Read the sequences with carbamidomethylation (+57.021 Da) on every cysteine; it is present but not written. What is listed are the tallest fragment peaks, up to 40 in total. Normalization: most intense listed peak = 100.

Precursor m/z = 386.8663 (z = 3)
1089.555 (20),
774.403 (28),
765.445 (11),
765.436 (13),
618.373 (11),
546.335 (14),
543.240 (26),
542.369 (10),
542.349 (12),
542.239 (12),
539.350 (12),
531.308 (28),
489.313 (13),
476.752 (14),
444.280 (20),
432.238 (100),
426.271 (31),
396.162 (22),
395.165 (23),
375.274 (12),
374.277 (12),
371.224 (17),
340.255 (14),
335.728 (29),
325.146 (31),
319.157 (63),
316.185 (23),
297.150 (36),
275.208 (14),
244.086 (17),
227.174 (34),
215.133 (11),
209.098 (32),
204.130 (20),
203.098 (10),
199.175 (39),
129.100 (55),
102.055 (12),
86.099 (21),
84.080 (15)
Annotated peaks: 275.208 [y(2)], 374.277 [y(3)], 395.165 [b(4)], 542.239 [b(5)], 84.080 [imm K-NH3], 102.055 [imm E]
Interpretation: AHADFENVKK
ID confidence: 0.90
Modifications: none
Calculated monoisotopic mass: 1157.5829 Da
Share of listed intensity explained: 9%
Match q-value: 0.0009
Protein: Protein GrpE (grpE, A0A238GTK1)
Residues: 62-71
Organism: Helicobacter pylori
Order not shown by the fragments: A1-D4, E6-N7

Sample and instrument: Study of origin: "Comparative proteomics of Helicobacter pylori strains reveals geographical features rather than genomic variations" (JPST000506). Conditions of this sample: organism: Helicobacter pylori. Proteolytic enzyme: trypsin.